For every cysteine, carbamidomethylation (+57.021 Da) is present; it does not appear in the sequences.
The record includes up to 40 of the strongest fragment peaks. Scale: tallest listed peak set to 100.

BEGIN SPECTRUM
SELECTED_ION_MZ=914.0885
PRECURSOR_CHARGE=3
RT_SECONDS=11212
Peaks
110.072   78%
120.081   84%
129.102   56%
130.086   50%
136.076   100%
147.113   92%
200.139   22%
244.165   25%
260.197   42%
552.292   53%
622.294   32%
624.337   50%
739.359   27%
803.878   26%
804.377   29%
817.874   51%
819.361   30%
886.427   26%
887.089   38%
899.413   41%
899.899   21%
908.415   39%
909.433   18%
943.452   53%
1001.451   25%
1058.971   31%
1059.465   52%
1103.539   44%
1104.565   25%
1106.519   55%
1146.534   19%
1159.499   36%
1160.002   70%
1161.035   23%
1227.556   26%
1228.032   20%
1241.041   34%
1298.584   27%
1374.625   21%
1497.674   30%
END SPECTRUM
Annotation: 110.07: imm(H) | 120.08: imm(F) | 129.10: y1-H2O | 130.09: y1-NH3 | 136.08: imm(Y) | 147.11: y1 | 260.20: y2 | 552.29: b4 | 622.29: y10^2 | 624.34: y5 | 739.36: y6 | 817.87: b13^2 | 819.36: y13^2 | 886.43: y7 | 899.41: b14^2 | 908.42: parent-NH3^3 | 943.45: y8 | 1001.45: b16^2 | 1058.97: b17^2 | 1059.47: b17^2 iso1 | 1103.54: b9 | 1106.52: y9 | 1159.50: b19^2 | 1160.00: b19^2 iso1 | 1241.04: b20^2 | 1497.67: b12
Hits:
#1 FRFTPPLEDSCFHYGFN(+0.98)SNYLK, near certain, 98%
Elemental formula: C128H174N30O36S
Precursor error: +0.3 ppm
Share of listed intensity explained: 79%
Protein: Epoxide hydrolase 1 (EPHX1, P07099)
Position in protein: 70-91
Protein's organism: Homo sapiens
Measured neutral mass: 2739.244 Da
Order not shown by the fragments: F1-T4, P5-D9, S10-F12, S18-N19

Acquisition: The sample was sourced from Homo sapiens. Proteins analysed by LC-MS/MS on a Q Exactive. Enzyme: trypsin. Tandem mass spectra were obtained by HCD.